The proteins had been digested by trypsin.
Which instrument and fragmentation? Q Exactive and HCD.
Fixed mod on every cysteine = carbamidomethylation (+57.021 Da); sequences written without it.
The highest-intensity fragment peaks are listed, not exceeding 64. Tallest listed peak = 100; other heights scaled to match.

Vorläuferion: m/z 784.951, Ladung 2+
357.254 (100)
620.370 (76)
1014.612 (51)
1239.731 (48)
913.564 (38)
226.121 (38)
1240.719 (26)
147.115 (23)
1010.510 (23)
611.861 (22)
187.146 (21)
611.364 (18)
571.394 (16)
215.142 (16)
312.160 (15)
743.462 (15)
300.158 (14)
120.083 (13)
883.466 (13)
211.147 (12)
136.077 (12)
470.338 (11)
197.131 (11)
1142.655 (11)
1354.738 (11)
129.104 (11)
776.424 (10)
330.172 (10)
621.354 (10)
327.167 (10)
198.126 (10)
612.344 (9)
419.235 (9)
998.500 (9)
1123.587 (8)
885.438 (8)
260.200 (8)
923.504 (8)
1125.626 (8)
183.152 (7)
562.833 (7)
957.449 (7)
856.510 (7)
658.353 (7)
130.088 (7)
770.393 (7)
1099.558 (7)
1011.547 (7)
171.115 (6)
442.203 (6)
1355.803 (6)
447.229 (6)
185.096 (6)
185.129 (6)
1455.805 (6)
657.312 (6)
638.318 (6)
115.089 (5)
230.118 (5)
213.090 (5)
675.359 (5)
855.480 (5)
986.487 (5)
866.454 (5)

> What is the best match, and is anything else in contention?
ITDPQTGLCLLPLK
Reliability: 0.99

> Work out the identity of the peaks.
357.254 -> y3, 620.370 -> y11²⁺, 1014.612 -> y9, 1239.731 -> y11, 913.564 -> y8, 226.121 -> internal-PQ, 147.115 -> y1, 611.861 -> y11-NH3²⁺, 187.146 -> a2, 611.364 -> y11-H2O²⁺, 215.142 -> b2, 312.160 -> b3-H2O, 743.462 -> y6, 211.147 -> internal-LP, 470.338 -> y4, 197.131 -> b2-H2O, 1354.738 -> y12, 129.104 -> y1-H2O, 776.424 -> prec-NH3²⁺, 330.172 -> b3, 198.126 -> internal-PQ-CO, 260.200 -> y2, 183.152 -> internal-LP-CO, 562.833 -> y10-H2O²⁺, 130.088 -> y1-NH3, 1099.558 -> b10, 171.115 -> internal-GL, 185.096 -> internal-DP-CO, 1455.805 -> y13, 657.312 -> internal-PQTGLC, 638.318 -> b6-H2O, 230.118 -> internal-QT, 213.090 -> internal-DP, 986.487 -> b9

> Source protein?
Plectin (PLEC, Q15149), residues 4246 to 4259.